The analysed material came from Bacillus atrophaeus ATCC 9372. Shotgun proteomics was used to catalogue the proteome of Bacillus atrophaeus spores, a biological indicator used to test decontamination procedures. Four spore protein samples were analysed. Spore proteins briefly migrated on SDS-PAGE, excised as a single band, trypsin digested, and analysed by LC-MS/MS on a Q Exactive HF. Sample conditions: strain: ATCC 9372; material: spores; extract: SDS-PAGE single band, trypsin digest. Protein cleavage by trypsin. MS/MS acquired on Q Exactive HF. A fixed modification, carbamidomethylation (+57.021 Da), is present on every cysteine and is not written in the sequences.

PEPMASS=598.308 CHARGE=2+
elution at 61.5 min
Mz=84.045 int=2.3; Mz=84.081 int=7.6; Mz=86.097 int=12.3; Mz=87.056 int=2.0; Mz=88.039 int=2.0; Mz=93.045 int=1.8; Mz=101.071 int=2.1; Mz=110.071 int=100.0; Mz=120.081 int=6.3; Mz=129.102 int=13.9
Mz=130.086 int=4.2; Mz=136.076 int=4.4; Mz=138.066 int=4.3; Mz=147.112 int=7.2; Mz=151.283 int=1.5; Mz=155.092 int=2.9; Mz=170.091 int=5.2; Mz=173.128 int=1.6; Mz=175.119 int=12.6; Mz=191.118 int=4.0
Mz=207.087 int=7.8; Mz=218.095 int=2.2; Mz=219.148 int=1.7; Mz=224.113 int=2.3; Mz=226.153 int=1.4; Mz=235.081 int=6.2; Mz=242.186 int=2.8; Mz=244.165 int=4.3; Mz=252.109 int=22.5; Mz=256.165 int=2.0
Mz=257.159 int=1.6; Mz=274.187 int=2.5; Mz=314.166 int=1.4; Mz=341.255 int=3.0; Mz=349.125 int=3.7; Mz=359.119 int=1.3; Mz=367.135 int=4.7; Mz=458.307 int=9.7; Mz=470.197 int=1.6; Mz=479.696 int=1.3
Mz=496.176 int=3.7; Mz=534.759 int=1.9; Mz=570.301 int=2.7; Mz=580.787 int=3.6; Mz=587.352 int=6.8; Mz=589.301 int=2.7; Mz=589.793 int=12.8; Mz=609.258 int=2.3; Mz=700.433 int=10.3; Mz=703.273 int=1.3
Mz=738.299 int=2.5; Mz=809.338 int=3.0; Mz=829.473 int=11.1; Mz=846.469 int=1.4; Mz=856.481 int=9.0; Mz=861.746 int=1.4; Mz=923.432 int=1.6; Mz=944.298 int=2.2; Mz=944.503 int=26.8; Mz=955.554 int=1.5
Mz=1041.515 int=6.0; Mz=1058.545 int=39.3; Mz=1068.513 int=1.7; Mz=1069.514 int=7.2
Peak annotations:
* 175.119 = y1 +R
* 274.187 = y2 +V
* 458.307 = y4 +AL
* 587.352 = y5 +E
* 700.433 = y6 +L
* 829.473 = y7 +E
* 944.503 = y8 +D
* 1058.545 = y9 +N
* 252.109 = b2 +HN
* 367.135 = b3 +D
* 496.176 = b4 +E
* 609.258 = b5 +L
* 738.299 = b6 +E
* 809.338 = b7 +A
* 257.159 = y2-17
* 1041.515 = y9-17
* 235.081 = b2-17
* 349.125 = b3-18
* 224.113 = a2
* 589.301 = prec-18^2+
* 589.793 = prec-17^2+
* 359.119 = internal-NDE
* 84.045 = imm E-18
* 86.097 = imm L/I
* 87.056 = imm N
* 88.039 = imm D
* 110.071 = imm H
Putative IDs:
* HNDELEALVR (prob. 0.99)
Mods: none; Molecular formula: C50H82N16O18; Theoretical neutral mass: 1194.5993 Da; Matched intensity: 70%; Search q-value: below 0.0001; From protein: Glutaminase (glsA, A0ABM5LVY8); Observed mass: 1194.601 Da